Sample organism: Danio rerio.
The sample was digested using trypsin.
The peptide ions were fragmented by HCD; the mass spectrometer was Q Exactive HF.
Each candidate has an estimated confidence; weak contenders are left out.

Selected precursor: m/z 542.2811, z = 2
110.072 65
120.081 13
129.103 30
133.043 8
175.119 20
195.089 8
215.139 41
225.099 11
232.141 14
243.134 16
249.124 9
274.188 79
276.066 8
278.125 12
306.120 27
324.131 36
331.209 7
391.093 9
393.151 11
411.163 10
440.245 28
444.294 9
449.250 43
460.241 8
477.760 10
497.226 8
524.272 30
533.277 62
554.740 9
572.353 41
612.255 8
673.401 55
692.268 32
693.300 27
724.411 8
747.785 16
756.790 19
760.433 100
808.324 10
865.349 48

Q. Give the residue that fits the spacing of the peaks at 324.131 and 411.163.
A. The step is 87.032; serine (S) has residue mass 87.032 and matches it.

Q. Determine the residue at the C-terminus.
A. R (arginine).

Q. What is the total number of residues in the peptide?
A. 11 residues.

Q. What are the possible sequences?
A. EGHSTGALVGR
Certainty: almost certain

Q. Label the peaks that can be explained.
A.
| m/z | ion |
|---|---|
| 760.433 | y8 |
| 110.072 | imm(H) |
| 533.277 | precursor-H2O²⁺ |
| 673.401 | y7 |
| 449.250 | y9²⁺ |
| 572.353 | y6 |
| 324.131 | b3 |
| 440.245 | y9-H2O²⁺ |
| 306.120 | b3-H2O |
| 175.119 | y1 |
| 232.141 | y2 |
| 225.099 | int. HS |
| 393.151 | b4-H2O |
| 411.163 | b4 |
| 477.760 | y10²⁺ |
| 444.294 | y4 |
| 195.089 | int. GH |
| 331.209 | y3 |

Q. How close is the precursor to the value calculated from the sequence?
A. Theoretical m/z 542.2807; mass error +0.7 ppm.

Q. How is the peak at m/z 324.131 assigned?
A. The signal at m/z 324.131 corresponds to b3, namely the first 3 residues (EGH), charge 1+.

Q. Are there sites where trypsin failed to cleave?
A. None present.

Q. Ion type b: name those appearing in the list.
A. b3 and b4.